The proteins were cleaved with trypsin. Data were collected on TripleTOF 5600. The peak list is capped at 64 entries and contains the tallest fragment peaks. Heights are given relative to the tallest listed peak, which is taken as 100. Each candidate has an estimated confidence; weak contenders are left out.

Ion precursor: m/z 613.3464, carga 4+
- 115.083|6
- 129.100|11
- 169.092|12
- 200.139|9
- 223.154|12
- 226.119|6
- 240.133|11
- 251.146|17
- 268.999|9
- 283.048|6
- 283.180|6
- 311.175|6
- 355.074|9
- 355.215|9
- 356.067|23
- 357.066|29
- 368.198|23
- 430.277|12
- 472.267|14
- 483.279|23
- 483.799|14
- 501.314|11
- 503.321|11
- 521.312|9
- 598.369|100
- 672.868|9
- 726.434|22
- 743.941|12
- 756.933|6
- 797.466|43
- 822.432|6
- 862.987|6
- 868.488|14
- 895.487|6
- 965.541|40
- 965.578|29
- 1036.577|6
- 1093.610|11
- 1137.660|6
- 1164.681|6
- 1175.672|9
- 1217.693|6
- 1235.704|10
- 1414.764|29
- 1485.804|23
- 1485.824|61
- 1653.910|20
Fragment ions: y4 (430.277); y5 +A (501.314); y6 +P (598.369); y7 +Q (726.434); y8 +A (797.466); y9 +A (868.488); y10 +P (965.541); y10++ (483.279); y11 +A (1036.577); b2 +HL (251.146); b5 +AKA (521.312); b15 (1414.764); b15+++ (472.267); b16 +A (1485.824); b18 +PA (1653.910); b19++ +A (862.987); a2 (223.154); int(AK) (200.139); int(QP) (226.119); int(APA) (240.133)
Match: HLAKAPAKESAPAAAAPAAQPALAAR [0.90]
Mods: none; Theoretical neutral mass: 2449.3554 Da; Precursor mass error: +0.5 ppm; Matched intensity: 60%; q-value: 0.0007; Neutral mass: 2449.356 Da